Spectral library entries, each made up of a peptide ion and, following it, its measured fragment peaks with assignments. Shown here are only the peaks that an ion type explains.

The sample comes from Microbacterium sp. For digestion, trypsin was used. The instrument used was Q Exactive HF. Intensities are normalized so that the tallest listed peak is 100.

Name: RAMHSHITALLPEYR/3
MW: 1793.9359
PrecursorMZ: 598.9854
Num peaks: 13
136.076 38 imm(Y)
175.119 42 y1
338.181 58 y2
496.244 20 b4
547.249 13 y4-17
564.275 69 y4
583.279 50 b5
677.366 16 y5
720.337 51 b6
790.440 36 y6
861.487 42 y7
962.528 100 y8
1075.626 16 y9
Assignment confidence: secure, 99%

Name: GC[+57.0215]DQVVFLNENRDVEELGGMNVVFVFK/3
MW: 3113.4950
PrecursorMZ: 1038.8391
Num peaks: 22
218.060 81 b2
219.149 15 int. VF-28
228.134 12 int. QV
244.092 39 int. DQ
247.145 31 int. VF
276.170 10 y2-18
294.182 100 y2
333.087 49 b3
343.162 20 int. DQV
393.251 18 y3
461.143 38 b4
532.219 35 a5
540.318 66 y4
543.191 39 b5-17
560.214 71 b5
639.389 16 y5
659.285 15 b6
852.500 19 y7
1040.562 19 y9
1097.576 98 y10
1210.664 32 y11
1468.734 13 y13
Assignment confidence: secure, 99%

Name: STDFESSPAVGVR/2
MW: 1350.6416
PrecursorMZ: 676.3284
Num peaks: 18
120.081 31 imm(F)
161.092 21 a2
171.077 41 b2-18
175.119 26 y1
189.087 18 b2
235.108 28 int. DF-28
263.102 17 int. DF
277.119 6 int. FE
286.104 46 b3-18
304.114 44 b3
331.209 24 y3
364.150 6 int. TDF
598.367 52 y6
685.399 33 y7
772.431 100 y8
901.472 68 y9
1048.546 25 y10
1163.572 29 y11
Assignment confidence: secure, 99%

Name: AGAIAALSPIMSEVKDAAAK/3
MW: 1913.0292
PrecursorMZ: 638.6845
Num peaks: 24
147.113 17 y1
200.103 100 b3
200.138 6 y2-18
201.123 18 y2-17
218.150 7 y2
242.149 10 int. GAI
256.166 25 int. AIA
272.161 9 y3-17
285.192 40 a4
289.189 6 y3
298.177 15 int. LSP
313.187 17 b4
343.196 9 y4-17
356.229 7 a5
360.224 18 y4
384.224 8 b5
475.248 8 y5
603.350 5 y6
702.419 9 y7
831.462 6 y8
918.491 29 y9
1049.532 33 y10
1259.673 40 y12
1346.696 10 y13
Assignment confidence: secure, 99%

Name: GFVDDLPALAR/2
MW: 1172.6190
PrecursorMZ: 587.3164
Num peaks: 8
86.097 97 imm(L/I)
120.081 35 imm(F)
177.102 46 a2
205.097 87 b2
527.329 100 y5
640.409 34 y6
755.432 32 y7
870.464 52 y8
Assignment confidence: secure, 99%

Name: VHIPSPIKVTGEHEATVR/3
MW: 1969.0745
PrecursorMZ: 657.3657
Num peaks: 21
167.082 2 int. PS-18
175.119 6 y1
183.150 8 int. IP-28
185.093 2 int. PS
209.140 9 a2
211.143 6 int. IP
223.156 6 int. HI-28
237.135 100 b2
251.151 7 int. HI
264.135 3 int. PSP-18
282.147 2 int. PSP
339.241 6 int. PIK
350.219 41 b3
395.230 2 int. IPSP
446.274 3 y4
575.311 2 y5
712.369 3 y6
898.441 7 y8
999.484 15 y9
1098.552 16 y10
1226.647 9 y11
Assignment confidence: secure, 99%